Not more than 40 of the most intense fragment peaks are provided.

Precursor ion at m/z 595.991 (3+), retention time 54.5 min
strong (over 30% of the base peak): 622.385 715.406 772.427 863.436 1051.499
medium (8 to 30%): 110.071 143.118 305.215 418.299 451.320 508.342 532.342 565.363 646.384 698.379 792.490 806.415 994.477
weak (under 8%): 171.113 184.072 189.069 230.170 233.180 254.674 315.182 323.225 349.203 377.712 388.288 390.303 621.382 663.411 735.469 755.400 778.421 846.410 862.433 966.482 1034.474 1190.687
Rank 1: [TMTpro]-LNNC[Carbamidomethyl]GMGIGGGK[TMTpro]
How sure: 0.99
Mods: a TMTpro tag on the N-terminus, carbamidomethylation on C4 and a TMTpro tag on K12; Molecular formula: C62[13C]14H130N18[15N]4O22S2; Calculated mass: 1784.9523 Da; Intensity explained: 73%; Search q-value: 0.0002; Observed mass: 1784.951 Da; Residues the ladder does not order: none
Annotated peaks: y1 = 451.320; y2 = 508.342; y2 2+ = 254.674; y3 = 565.363; y4 = 622.385; y5 = 735.469; y6 = 792.490; b1 = 418.299; b2 = 532.342; b3 = 646.384; b4 = 806.415; b5 = 863.436; b6 = 994.477; b7 = 1051.499; b5-NH3 = 846.410; b7-NH3 = 1034.474; a1 = 390.303; a4 = 778.421; a6 = 966.482; int. GI-CO = 143.118; int. GI = 171.113; int. GM = 189.069; whole tag = 305.215

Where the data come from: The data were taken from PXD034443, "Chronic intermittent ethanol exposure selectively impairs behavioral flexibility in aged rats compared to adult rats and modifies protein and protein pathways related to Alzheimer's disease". The biological material was derived from Rattus norvegicus. Enzyme: trypsin. Spectra from Q Exactive HF.